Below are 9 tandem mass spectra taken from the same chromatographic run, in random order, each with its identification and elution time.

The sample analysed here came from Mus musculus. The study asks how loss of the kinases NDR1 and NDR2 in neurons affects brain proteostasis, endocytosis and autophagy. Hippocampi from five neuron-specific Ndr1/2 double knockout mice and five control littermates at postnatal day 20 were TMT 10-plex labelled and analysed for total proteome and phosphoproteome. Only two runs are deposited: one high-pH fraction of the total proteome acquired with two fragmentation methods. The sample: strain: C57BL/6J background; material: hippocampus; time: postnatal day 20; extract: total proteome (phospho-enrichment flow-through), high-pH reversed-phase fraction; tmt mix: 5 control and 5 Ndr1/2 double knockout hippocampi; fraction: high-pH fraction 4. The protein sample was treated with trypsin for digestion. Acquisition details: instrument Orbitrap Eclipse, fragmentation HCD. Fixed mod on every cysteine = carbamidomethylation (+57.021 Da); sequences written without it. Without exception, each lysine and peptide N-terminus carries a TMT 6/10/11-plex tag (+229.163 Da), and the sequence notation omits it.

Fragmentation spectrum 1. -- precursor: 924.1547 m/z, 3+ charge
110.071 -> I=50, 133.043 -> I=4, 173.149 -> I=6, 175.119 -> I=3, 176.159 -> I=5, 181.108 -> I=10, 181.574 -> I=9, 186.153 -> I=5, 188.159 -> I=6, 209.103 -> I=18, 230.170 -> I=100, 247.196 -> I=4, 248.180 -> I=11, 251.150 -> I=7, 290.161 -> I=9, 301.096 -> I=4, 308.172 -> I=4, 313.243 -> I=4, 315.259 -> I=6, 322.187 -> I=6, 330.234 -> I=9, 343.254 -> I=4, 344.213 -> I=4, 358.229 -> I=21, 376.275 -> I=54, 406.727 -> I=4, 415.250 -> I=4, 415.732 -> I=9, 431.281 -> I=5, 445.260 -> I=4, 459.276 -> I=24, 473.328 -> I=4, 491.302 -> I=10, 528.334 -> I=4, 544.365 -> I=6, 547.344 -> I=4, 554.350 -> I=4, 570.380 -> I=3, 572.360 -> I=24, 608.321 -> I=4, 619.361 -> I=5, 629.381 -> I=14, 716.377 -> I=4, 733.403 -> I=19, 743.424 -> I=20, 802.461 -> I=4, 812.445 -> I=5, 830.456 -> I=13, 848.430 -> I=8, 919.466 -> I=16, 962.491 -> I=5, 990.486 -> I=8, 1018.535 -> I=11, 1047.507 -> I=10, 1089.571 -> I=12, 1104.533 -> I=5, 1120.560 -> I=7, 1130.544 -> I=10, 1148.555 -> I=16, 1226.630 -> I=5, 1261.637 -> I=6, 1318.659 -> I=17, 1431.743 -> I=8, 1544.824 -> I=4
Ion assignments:
mz,ion
376.28,y1 +K
491.30,y2 +D
619.36,y3 +Q
733.40,y4 +N
848.43,y5 +N[Deamidated]
919.47,y6 +A
1018.54,y7 +V
1089.57,y8 +A
1226.63,y9 +H
358.23,b1 +Q
459.28,b2 +T
572.36,b3 +I
629.38,b4 +G
743.42,b5 +N
830.46,b6 +S
990.49,b7 +C
1047.51,b8 +G
1148.56,b9 +T
1261.64,b10 +I
1318.66,b11 +G
1431.74,b12 +L
1544.82,b13 +I
716.38,y4-NH3
962.49,y16-NH3++
554.35,b3-H2O
812.45,b6-H2O
1130.54,b9-H2O
330.23,a1
431.28,a2
544.37,a3
802.46,a6
1120.56,a9
181.11,int(HA-CO)
209.10,int(HA)
251.15,int(IH)
308.17,int(HAV)
322.19,int(IHA)
110.07,Imm-H
133.04,Imm-C(cam)
230.17,tag ion
Putative peptide: QTIGNSCGTIGLIHAVAN[Deamidated]NQDK
ID confidence: 0.98
Retention time: 93.9 min

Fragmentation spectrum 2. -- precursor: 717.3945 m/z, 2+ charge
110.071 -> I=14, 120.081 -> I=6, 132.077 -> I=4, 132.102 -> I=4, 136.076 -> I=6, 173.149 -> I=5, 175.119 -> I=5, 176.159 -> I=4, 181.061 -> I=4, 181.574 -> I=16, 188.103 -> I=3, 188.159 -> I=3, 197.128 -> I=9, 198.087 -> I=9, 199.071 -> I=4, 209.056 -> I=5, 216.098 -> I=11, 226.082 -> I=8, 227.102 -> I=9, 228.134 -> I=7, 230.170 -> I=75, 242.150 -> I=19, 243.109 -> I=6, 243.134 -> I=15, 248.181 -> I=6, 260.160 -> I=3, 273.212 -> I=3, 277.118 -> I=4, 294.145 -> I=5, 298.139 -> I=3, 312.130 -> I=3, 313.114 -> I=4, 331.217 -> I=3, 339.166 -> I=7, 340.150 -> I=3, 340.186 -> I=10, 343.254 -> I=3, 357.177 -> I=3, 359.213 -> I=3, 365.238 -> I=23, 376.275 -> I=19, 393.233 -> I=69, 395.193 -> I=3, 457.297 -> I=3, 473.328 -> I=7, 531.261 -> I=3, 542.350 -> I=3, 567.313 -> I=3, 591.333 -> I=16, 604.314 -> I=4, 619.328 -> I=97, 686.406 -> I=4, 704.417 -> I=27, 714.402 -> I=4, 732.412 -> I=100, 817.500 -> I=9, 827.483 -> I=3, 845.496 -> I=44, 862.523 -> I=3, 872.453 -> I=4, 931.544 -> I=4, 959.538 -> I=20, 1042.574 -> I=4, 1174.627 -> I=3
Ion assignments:
mz,ion
132.10,y1 +L
260.16,y2 +Q
393.23,b1 +Y
619.33,b3 +PE
732.41,b4 +L
845.50,b5 +L
959.54,b6 +N
1174.63,b8 +TN
242.15,y2-H2O
243.13,y2-NH3
357.18,y3-NH3
714.40,b4-H2O
827.48,b5-H2O
1042.57,b7-H2O
365.24,a1
591.33,a3
704.42,a4
817.50,a5
931.54,a6
188.10,int(NT-CO)
198.09,int(NT-H2O)
216.10,int(NT)
227.10,int(PE)
228.13,int(LN)
243.11,int(NQ)
340.19,int(PEL)
567.31,int(PELLN)
136.08,Imm-Y
230.17,tag ion
Putative peptide: YPELLNTNQL
ID confidence: 0.99
Retention time: 126.9 min

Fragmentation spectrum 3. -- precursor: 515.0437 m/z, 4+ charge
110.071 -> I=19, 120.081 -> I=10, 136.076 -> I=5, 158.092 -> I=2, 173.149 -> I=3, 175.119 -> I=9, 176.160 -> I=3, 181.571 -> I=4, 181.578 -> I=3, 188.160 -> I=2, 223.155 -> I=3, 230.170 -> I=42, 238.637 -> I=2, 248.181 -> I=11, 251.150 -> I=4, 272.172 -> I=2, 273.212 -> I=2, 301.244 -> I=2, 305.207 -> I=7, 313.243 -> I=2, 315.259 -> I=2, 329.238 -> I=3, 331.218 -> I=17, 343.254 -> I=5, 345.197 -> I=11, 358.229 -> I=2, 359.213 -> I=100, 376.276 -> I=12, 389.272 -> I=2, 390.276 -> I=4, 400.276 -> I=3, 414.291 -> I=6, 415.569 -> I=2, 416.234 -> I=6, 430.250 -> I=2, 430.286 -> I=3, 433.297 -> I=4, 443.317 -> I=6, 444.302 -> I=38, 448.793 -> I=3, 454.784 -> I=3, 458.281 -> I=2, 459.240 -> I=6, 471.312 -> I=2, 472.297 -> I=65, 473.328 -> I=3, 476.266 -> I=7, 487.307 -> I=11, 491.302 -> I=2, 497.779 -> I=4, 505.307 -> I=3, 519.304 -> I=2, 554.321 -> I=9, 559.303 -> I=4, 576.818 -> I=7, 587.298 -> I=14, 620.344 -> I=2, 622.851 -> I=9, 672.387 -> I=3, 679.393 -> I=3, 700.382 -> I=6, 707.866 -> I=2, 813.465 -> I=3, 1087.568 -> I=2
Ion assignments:
mz,ion
376.28,y1 +K
491.30,y2 +D
620.34,y3 +E
497.78,y6++ +AFR
554.32,y7++ +L
622.85,y8++ +H
415.57,y8+++
679.39,y9++ +L
345.20,b1 +N[Deamidated]
459.24,b2 +N
587.30,b3 +Q
700.38,b4 +L
813.47,b5 +L
559.30,a3
672.39,a4
110.07,Imm-H
120.08,Imm-F
230.17,tag ion
Putative peptide: N[Deamidated]NQLLHLAFREDK
ID confidence: 0.95
Retention time: 89.4 min

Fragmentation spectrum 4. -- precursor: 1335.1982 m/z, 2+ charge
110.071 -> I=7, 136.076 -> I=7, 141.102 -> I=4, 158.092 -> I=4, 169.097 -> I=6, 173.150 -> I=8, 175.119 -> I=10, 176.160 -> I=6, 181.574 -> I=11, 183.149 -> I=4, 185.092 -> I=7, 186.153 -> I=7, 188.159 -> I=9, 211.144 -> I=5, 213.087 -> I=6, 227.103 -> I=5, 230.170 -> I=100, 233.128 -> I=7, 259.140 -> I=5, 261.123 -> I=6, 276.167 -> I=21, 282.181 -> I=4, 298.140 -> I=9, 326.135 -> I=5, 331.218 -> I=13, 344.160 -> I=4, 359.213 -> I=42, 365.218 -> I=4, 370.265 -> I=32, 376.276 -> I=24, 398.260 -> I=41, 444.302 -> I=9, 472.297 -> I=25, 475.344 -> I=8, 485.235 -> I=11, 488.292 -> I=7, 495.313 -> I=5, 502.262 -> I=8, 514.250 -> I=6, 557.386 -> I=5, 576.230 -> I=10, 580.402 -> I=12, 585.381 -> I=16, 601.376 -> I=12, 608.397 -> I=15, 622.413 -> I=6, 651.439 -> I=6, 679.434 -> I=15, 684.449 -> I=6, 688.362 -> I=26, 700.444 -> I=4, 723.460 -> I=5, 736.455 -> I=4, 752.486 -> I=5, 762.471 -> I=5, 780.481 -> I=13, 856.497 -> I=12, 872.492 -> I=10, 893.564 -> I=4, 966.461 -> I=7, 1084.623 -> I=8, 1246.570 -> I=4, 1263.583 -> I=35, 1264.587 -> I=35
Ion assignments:
mz,ion
175.12,y1 +R
276.17,y2 +T
502.26,y4 +PE
688.36,y6 +VS
966.46,y8 +YD
1263.58,y11 +PAE
398.26,b2 +PA
495.31,b3 +P
608.40,b4 +L
679.43,b5 +A
780.48,b6 +T
893.56,b7 +L
158.09,y1-NH3
259.14,y2-NH3
485.24,y4-NH3
762.47,b6-H2O
370.27,a2
580.40,a4
651.44,a5
752.49,a6
282.18,int(APL)
298.14,int(PAE)
514.25,int(PSTLD)
576.23,int(PAEYD)
136.08,Imm-Y
230.17,tag ion
1264.59,y11 M+1
Putative peptide: PAPLATLPSTLDPAEYDVSPETR
ID confidence: 0.99
Retention time: 133.3 min

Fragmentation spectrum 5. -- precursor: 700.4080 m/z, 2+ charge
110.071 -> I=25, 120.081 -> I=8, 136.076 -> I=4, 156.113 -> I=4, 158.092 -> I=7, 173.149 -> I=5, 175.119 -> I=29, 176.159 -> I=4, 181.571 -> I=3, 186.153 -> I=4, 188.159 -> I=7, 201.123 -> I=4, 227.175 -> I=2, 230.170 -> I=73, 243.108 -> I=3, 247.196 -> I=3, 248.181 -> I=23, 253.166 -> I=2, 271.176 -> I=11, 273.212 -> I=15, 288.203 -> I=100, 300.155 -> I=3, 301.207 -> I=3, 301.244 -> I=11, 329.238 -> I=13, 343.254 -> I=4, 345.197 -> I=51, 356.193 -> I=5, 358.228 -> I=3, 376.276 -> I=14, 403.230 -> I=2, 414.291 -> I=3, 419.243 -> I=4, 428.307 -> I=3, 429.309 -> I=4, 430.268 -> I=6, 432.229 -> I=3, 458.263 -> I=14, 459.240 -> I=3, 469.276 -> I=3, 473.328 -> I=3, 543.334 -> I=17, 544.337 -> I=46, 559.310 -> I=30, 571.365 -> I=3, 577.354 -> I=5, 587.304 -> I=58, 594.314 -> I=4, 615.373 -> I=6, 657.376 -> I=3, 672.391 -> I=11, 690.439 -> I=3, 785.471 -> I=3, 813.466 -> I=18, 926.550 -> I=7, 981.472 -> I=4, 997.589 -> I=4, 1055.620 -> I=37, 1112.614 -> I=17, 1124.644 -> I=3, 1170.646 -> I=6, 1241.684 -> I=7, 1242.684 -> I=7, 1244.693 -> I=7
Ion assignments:
mz,ion
175.12,y1 +R
288.20,y2 +L
403.23,y3 +D
1055.62,y10
345.20,b1 +N[Deamidated]
459.24,b3 +GG
587.30,b4 +Q
813.47,b6 +IL
926.55,b7 +I
997.59,b8 +A
1112.61,b9 +D
158.09,y1-NH3
271.18,y2-NH3
785.47,a6
227.18,int(IL)
243.11,int(GGQ)
300.16,int(IAD)
356.19,int(GGQI)
230.17,tag ion
Putative peptide: N[Deamidated]GGQILIADLR
ID confidence: 0.99
Retention time: 106.1 min

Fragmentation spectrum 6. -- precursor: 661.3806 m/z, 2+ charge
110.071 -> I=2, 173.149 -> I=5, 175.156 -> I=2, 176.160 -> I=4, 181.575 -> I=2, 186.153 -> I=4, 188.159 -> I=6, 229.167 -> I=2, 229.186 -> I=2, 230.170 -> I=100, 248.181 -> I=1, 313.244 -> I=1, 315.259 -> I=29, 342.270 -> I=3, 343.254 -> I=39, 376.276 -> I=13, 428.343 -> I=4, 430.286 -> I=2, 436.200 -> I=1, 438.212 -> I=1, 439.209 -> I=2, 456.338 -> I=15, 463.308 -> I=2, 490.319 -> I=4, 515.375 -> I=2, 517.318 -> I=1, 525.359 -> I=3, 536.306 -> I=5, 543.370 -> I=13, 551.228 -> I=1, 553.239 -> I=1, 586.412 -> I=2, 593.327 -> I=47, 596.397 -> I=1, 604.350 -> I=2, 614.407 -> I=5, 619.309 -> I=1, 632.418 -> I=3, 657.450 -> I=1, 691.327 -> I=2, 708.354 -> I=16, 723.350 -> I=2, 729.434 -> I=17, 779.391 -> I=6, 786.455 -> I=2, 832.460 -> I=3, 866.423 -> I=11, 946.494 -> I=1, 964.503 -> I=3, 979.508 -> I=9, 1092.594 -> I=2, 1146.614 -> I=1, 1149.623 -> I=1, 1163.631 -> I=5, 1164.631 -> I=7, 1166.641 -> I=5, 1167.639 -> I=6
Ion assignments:
mz,ion
376.28,y1 +K
536.31,y2 +C
593.33,y3 +G
708.35,y4 +N[Deamidated]
779.39,y5 +A
866.42,y6 +S
979.51,y7 +I
343.25,b1 +I
456.34,b2 +I
543.37,b3 +S
614.41,b4 +A
729.43,b5 +N[Deamidated]
786.46,b6 +G
946.49,b7 +C
691.33,y4-NH3
525.36,b3-H2O
596.40,b4-H2O
315.26,a1
428.34,a2
515.38,a3
586.41,a4
230.17,tag ion
Putative peptide: IISAN[Deamidated]GCK
ID confidence: 0.99
Retention time: 58.9 min

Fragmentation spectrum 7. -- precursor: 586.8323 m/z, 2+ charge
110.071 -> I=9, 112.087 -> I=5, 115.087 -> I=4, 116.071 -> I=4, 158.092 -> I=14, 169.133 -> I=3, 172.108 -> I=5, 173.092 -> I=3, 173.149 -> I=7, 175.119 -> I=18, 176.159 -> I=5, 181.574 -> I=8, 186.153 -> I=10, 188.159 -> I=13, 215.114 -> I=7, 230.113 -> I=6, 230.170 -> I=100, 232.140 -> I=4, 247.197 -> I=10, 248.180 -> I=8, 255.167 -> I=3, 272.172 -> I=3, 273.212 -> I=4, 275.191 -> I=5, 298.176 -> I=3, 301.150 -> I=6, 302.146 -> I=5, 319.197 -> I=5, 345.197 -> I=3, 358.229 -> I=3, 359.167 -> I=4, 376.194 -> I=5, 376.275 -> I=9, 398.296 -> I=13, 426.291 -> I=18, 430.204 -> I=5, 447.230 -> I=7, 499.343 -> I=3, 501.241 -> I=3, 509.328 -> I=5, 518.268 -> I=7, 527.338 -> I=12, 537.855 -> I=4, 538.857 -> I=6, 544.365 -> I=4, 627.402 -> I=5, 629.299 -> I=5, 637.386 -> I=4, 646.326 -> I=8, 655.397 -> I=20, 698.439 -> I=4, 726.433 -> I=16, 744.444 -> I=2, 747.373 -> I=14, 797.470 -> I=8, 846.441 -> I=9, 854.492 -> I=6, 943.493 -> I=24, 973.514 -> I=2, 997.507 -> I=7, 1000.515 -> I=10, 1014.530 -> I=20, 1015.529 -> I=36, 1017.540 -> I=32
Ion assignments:
mz,ion
175.12,y1 +R
232.14,y2 +G
376.19,y4 +GS
447.23,y5 +A
518.27,y6 +A
646.33,y7 +Q
747.37,y8 +T
846.44,y9 +V
426.29,b2 +PV
527.34,b3 +T
655.40,b4 +Q
726.43,b5 +A
797.47,b6 +A
854.49,b7 +G
158.09,y1-NH3
215.11,y2-NH3
302.15,y3-NH3
359.17,y4-NH3
430.20,y5-NH3
501.24,y6-NH3
629.30,y7-NH3
509.33,b3-H2O
637.39,b4-H2O
398.30,a2
499.34,a3
627.40,a4
698.44,a5
301.15,int(TQA)
112.09,Imm-R-NH3
230.17,tag ion
Putative peptide: PVTQAAGSGR
ID confidence: 0.99
Retention time: 27.8 min

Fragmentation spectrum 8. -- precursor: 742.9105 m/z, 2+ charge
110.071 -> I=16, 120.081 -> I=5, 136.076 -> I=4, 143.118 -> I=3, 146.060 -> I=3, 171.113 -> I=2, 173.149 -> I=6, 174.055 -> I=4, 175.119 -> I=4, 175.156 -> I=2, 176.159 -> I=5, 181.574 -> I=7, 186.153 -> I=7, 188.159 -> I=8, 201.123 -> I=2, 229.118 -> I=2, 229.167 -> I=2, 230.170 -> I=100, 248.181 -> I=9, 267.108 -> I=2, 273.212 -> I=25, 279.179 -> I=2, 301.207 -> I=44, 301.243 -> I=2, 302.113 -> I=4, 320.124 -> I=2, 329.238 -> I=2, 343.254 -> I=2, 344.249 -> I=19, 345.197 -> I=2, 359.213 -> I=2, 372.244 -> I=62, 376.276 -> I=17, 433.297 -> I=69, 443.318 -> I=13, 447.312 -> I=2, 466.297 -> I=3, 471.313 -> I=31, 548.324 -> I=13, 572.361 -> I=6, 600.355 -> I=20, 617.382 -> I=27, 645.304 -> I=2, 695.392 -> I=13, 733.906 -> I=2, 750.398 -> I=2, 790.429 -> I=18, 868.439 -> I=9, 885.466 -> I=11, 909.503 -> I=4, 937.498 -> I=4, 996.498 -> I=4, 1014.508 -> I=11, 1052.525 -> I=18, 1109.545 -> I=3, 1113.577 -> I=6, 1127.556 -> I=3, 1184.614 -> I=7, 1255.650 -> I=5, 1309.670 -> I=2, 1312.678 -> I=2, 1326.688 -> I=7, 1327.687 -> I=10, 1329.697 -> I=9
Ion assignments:
mz,ion
376.28,y1 +K
433.30,y2 +G
548.32,y3 +D
695.39,y4 +F
885.47,y5 +W[Trp->Kynurenin]
1014.51,y6 +E
1113.58,y7 +V
1184.61,y8 +A
301.21,b1 +A
372.24,b2 +A
471.31,b3 +V
600.36,b4 +E
790.43,b5 +W[Trp->Kynurenin]
937.50,b6 +F
1052.53,b7 +D
1109.55,b8 +G
868.44,y5-NH3
996.50,y6-H2O
273.21,a1
344.25,a2
443.32,a3
572.36,a4
909.50,a6
733.91,parent-H2O++
143.12,int(AV-CO)
171.11,int(AV)
201.12,int(VE-CO)
229.12,int(VE)
302.11,int(EW[Trp->Kynurenin]-H2O)
320.12,int(EW[Trp->Kynurenin])
120.08,Imm-F
230.17,tag ion
Putative peptide: AAVEW[Trp->Kynurenin]FDGK
ID confidence: 0.90
Retention time: 97.4 min

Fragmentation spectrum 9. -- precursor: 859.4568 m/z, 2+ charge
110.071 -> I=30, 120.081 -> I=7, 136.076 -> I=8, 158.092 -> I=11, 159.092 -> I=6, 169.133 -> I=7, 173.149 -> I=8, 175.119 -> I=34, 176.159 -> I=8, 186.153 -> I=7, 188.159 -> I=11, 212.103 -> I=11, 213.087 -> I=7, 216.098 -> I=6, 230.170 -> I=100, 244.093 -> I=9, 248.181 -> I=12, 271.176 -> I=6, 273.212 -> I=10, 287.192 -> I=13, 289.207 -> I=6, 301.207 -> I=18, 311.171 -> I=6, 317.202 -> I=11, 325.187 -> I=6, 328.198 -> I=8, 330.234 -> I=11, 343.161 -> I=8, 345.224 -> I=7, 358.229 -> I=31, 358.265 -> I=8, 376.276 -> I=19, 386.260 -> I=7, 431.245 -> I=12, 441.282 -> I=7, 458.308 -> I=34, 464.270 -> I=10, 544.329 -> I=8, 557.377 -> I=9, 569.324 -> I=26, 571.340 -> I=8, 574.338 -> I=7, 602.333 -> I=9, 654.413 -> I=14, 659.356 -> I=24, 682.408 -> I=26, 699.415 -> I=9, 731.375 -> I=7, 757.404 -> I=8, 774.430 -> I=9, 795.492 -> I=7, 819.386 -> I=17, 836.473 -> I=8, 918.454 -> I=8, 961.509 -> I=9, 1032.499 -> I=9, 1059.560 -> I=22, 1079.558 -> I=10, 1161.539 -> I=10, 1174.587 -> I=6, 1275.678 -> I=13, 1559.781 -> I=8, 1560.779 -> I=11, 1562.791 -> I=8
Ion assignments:
mz,ion
175.12,y1 +R
345.22,y3 +GI
458.31,y4 +I
557.38,y5 +V
1059.56,y9
1174.59,y10 +D
317.20,b1 +S
431.25,b2 +N
544.33,b3 +L
659.36,b4 +D
819.39,b5 +C
918.45,b6 +V
1032.50,b7 +N
1161.54,b8 +E
158.09,y1-NH3
271.18,y2-NH3
328.20,y3-NH3
441.28,y4-NH3
289.21,a1
343.16,int(NLD)
230.17,tag ion
Putative peptide: SNLDCVNEVIGIR
ID confidence: 0.99
Retention time: 101.7 min